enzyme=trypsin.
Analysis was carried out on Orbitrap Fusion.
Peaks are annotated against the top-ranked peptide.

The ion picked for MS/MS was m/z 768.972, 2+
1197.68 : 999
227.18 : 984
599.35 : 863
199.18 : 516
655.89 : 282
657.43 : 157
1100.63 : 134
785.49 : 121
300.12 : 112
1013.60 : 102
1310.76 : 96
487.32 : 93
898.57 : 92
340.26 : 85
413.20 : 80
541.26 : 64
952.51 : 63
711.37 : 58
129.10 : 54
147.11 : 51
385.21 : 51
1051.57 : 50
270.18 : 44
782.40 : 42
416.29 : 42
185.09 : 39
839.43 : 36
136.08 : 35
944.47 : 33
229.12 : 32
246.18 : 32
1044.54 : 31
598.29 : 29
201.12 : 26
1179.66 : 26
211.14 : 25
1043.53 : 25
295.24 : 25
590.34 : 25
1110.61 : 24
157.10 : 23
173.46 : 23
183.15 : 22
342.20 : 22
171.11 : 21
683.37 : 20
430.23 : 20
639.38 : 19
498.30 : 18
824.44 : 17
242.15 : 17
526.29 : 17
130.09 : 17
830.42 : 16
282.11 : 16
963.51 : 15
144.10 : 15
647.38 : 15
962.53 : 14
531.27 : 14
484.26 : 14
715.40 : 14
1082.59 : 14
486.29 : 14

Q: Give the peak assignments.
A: 147.11 y_1; 246.18 y_2; 416.29 y_4; 487.32 y_5; 657.43 y_7; 785.49 y_8; 898.57 y_9; 1013.60 y_10; 1100.63 y_11; 1197.68 y_12; 599.35 y_12++; 1310.76 y_13; 655.89 y_13++; 227.18 b_2; 340.26 b_3; 129.10 y_1-H2O; 130.09 y_1-NH3; 498.30 y_10-H2O++; 1179.66 y_12-H2O; 590.34 y_12-H2O++; 199.18 a_2; 157.10 int(PS-CO); 171.11 int(GI); 183.15 int(IP-CO); 185.09 int(PS); 201.12 int(DI-CO); 211.14 int(IP); 229.12 int(DI); 242.15 int(IQ); 270.18 int(GLV); 282.11 int(PSD-H2O); 300.12 int(PSD); 413.20 int(IPSD); 541.26 int(PSDIQ)

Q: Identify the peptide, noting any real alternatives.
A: IIIPSDIQGIAGLVK, very strong

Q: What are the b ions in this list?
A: b2 and b3.

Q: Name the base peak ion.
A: Ion: y_12. m/z: 1197.68. Corresponds to the last 12 residues (PSDIQGIAGLVK), charge 1+.

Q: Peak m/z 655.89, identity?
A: The ion observed at m/z 655.89 is y_13++. It represents the last 13 residues (IPSDIQGIAGLVK), charge 2+.